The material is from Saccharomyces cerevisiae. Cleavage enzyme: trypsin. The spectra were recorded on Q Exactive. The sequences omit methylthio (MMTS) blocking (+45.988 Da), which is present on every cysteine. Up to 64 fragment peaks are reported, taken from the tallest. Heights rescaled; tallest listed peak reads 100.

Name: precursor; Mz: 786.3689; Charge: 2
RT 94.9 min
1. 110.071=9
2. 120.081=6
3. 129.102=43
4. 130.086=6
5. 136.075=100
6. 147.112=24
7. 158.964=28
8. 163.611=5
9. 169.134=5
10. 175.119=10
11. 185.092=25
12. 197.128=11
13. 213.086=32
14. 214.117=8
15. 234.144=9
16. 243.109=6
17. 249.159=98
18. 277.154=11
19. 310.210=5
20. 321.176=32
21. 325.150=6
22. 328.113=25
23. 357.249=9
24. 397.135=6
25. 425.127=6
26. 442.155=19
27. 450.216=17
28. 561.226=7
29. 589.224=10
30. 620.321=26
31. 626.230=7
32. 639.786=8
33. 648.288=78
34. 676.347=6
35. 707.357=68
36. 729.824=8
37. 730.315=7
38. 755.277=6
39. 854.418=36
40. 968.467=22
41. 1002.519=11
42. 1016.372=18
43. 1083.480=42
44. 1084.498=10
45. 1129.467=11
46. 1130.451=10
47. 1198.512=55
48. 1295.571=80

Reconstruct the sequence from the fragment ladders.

The precursor is at m/z 786.3689, its charge is 2+, and its neutral mass is 1570.723 Da.

From a start of water plus a proton (19.018), the y ions read from the C-terminal end:
y1 147.112: +128.094 = K
y2 234.144: +87.032 = S
y3 321.176: +87.032 = S
y4 450.216: +129.040 = E
y6 620.321: +170.105 = possibly A + V, or G + L/I
y7 707.357: +87.036 = S
y8 854.418: +147.061 = F
y9 968.467: +114.049 = N
y10 1083.480: +115.013 = D
y11 1198.512: +115.032 = D
y12 1295.571: +97.059 = P
MH+ exceeds the last y ion by 276.16, corresponding to possibly L/I + Y

Partial sequence: <gap 276.16>PDDNFS<gap 170.105>ESSK.

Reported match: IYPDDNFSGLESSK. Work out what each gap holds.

276.16: IY, 276.147 by calculation
170.105: GL, 170.106 by calculation
The peptide's calculated mass is 1570.715 Da.

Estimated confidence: highly likely
Assigned peaks:
imm(F) 120.08
y1-H2O 129.10
y1-NH3 130.09
imm(Y) 136.08
y1 147.11
internal PD-CO 185.09
internal PD 213.09
y2 234.14
a2 249.16
b2 277.15
y3 321.18
internal PDD 328.11
internal PDDN 442.16
y4 450.22
internal PDDNF 589.22
y6 620.32
y12^2 648.29
y7 707.36
y13^2 729.82
y8 854.42
y9 968.47
y10 1083.48
y11 1198.51
y12 1295.57